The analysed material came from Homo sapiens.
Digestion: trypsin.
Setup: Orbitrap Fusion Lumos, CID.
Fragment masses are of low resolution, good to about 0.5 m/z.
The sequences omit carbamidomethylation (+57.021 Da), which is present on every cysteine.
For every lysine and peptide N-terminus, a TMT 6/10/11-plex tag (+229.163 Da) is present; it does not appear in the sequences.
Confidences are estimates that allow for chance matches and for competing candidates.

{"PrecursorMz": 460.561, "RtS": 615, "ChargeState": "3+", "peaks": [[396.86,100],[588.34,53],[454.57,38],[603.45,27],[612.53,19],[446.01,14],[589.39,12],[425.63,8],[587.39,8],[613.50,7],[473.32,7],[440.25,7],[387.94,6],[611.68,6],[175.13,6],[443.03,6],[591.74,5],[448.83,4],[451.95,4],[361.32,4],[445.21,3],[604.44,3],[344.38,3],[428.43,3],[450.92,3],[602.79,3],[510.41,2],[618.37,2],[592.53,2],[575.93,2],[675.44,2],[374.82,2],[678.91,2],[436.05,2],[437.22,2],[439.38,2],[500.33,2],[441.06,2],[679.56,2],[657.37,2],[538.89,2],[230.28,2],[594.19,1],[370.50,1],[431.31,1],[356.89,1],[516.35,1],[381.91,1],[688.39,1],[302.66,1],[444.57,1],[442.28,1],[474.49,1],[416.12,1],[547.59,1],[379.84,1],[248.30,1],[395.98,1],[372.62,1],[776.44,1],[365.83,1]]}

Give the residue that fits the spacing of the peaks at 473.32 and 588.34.
Between the peaks lies a gap of 115.02, matching aspartate (D), for which the residue mass is 115.03.

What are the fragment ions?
{"175.13": "y1 +R", "361.32": "y3 +GE", "396.86": "y7^2", "473.32": "b3 +GGE", "588.34": "b4 +D", "675.44": "b5 +S", "603.45": "b10^2", "587.39": "y5-17", "446.01": "y8-17^2", "474.49": "b3+i", "589.39": "b4+i"}

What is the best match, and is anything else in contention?
GGEDSTSRGER (confidence 99%)

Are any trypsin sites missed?
Missed cleavage count: 1; located after R8.

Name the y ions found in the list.
y1, y3 and y7.